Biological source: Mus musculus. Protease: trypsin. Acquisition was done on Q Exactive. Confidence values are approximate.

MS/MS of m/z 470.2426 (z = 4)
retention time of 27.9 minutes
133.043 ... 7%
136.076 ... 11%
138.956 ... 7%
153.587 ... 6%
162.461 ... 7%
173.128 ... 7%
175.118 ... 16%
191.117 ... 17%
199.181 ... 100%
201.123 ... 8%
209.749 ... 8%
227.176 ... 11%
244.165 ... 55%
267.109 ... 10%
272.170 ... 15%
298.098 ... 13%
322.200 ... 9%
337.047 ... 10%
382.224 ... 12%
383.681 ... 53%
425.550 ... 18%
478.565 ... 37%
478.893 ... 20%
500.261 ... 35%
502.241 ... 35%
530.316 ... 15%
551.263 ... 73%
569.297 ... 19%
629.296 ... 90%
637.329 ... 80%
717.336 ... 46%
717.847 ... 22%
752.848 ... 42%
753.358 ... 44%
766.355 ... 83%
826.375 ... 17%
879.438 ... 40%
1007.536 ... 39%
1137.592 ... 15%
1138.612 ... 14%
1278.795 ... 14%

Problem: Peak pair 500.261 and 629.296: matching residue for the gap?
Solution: Between the peaks lies a gap of 129.035, matching glutamate (E), for which the residue mass is 129.043.

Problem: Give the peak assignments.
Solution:
y1 175.118
y2 272.170
y4 500.261
y5 629.296
y6 766.355
y6^2 383.681
y7 879.438
y8 1007.536
y10^2 637.329
y11^2 717.336
y11^3 478.565
y12^2 752.848
y12^3 502.241
y13^2 826.375
y13^3 551.263
b2 227.176
a2 199.181
int(HE) 267.109
int(C(+57.02)H) 298.098
imm. C(cam) 133.043

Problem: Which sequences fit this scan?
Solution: LIFAC(+57.02)HEKLHENNPR, confident

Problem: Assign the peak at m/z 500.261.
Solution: Ion: y4. m/z: 500.261. Corresponds to the last 4 residues (NNPR), charge 1+.

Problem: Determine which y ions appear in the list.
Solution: y1, y2, y4, y5, y6, y7, y8, y10, y11, y12 and y13.

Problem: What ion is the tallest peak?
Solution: Identity of m/z 199.181: a2 - the first 2 residues (LI), charge 1+, minus CO.